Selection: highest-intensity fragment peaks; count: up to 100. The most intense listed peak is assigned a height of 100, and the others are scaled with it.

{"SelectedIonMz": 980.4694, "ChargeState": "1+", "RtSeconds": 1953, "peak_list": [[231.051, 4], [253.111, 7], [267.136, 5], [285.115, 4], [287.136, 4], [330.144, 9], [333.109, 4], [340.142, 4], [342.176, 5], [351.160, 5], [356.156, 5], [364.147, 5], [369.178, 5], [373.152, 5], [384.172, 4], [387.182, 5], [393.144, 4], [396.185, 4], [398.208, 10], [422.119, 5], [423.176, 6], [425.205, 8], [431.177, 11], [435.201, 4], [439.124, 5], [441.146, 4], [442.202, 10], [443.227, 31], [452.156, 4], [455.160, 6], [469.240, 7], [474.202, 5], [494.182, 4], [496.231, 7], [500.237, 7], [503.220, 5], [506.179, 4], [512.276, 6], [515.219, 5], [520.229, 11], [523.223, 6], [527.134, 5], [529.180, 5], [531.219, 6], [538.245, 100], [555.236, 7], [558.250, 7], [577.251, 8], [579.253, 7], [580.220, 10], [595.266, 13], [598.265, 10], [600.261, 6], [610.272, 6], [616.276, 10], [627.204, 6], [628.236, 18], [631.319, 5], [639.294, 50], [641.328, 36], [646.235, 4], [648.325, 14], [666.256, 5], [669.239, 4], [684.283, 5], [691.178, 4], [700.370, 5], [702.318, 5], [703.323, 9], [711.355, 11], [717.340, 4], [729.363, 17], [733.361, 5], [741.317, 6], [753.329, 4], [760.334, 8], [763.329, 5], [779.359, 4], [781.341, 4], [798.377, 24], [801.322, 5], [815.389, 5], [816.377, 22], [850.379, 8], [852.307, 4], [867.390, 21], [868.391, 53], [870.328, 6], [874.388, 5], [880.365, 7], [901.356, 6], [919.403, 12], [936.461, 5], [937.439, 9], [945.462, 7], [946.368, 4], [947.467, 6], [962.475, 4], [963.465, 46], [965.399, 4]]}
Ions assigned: [(253.111, "y2"), (340.142, "y3"), (538.245, "y5"), (639.294, "y6"), (867.390, "y8"), (342.176, "b3"), (443.227, "b4"), (641.328, "b6"), (815.389, "b8"), (423.176, "y4-H2O"), (520.229, "y5-H2O"), (962.475, "p-H2O"), (330.144, "int(PMT)"), (387.182, "int(TPTS)")]
Proposed sequence: IPMTPTSSF
Confidence: 0.99
Explained intensity: 31%
Bonds covered: 6 of 8
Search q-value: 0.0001
From protein: Interferon regulatory factor 2-binding protein 2 (IRF2BP2, Q7Z5L9)
Residues: 389-397
Precursor neutral mass: 979.462 Da
Order not shown by the fragments: P2-M3, P5-T6

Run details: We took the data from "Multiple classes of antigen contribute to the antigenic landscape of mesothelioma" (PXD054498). Origin (species): Homo sapiens. Recorded for this sample: material: pleural effusion cells; clinical group: epithelioid malignant pleural mesothelioma; extract: HLA class I peptides (W6/32 immunoprecipitation). Sample preparation did not include digestion with a protease. Acquired on Bruker Daltonics timsTOF series.